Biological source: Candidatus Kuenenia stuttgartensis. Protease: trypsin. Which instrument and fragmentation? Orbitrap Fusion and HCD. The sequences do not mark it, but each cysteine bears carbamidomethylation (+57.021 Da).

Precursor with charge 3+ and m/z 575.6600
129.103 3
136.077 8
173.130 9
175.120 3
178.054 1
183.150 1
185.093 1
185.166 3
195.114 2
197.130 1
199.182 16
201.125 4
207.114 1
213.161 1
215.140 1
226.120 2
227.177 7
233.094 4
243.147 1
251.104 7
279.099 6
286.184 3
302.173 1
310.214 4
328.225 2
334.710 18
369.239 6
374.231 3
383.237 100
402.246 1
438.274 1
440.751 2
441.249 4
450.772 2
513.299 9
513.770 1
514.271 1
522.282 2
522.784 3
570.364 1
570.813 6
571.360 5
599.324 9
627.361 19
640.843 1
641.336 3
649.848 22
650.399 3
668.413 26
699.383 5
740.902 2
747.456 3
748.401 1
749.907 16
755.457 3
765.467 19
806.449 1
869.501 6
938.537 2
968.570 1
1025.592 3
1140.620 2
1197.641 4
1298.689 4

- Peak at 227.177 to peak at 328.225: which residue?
  The gap comes to 101.048. The residue that fits is threonine (T), residue mass 101.048.

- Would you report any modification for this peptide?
  Yes. On the peptide: deamidation on N7.

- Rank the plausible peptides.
  - IITVTGN[Deamidated]GVNKPQNLR	99%

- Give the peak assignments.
  649.848 (y12^2), 627.361 (y5), 199.182 (a2), 749.907 (y14^2), 599.324 (y11^2), 513.299 (y9^2), 227.177 (b2), 570.813 (y10^2), 869.501 (y7), 699.383 (y13^2), 1298.689 (y12), 1197.641 (y11), 310.214 (b3-H2O), 175.120 (y1), 641.336 (y12-NH3^2), 1025.592 (y9), 755.457 (y6), 1140.620 (y10), 328.225 (b3), 740.902 (y14-H2O^2), 402.246 (y3), 806.449 (y15^2), 640.843 (y12-H2O^2), 968.570 (y8), 302.173 (int TVT)